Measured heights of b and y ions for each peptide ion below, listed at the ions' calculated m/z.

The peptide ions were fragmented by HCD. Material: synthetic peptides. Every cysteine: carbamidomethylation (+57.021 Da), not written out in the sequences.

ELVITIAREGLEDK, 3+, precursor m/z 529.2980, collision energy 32
- 147.11,8 y1
- 243.13,13 b2
- 262.14,15 y2
- 342.20,3 b3
- 391.18,2 y3
- 423.72,1 y7^2+
- 459.24,9 y8^2+
- 515.78,21 y9^2+
- 561.29,2 y5
- 566.30,100 y10^2+
- 622.85,69 y11^2+
- 672.38,36 y12^2+
- 690.33,2 y6
- 728.92,1 y13^2+
- 917.47,7 y8
- 1030.55,5 y9
- 1082.62,2 b10
- 1131.60,8 y10

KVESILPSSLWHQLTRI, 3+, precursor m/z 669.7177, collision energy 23
- 132.10,1 y1
- 228.17,6 b2
- 288.20,1 y2
- 357.21,4 b3
- 384.24,8 b7^2+
- 389.25,2 y3
- 444.25,1 b4
- 477.27,3 y7^2+
- 502.33,4 y4
- 533.81,1 y8^2+
- 557.33,5 b5
- 620.84,2 y10^2+
- 630.39,7 y5
- 669.37,100 y11^2+
- 689.38,6 b12^2+
- 725.91,15 y12^2+
- 753.41,5 b13^2+
- 767.47,8 b7
- 782.45,3 y13^2+
- 809.95,1 b14^2+
- 825.97,10 y14^2+
- 860.48,1 b15^2+
- 890.49,28 y15^2+
- 940.03,21 y16^2+
- 953.53,3 y7
- 1054.61,3 b10
- 1240.69,2 b11
- 1337.73,2 y11

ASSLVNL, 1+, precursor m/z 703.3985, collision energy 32
- 159.08,22 b2
- 246.11,100 b3
- 246.14,35 y2
- 345.21,16 y3
- 359.19,98 b4
- 458.26,27 b5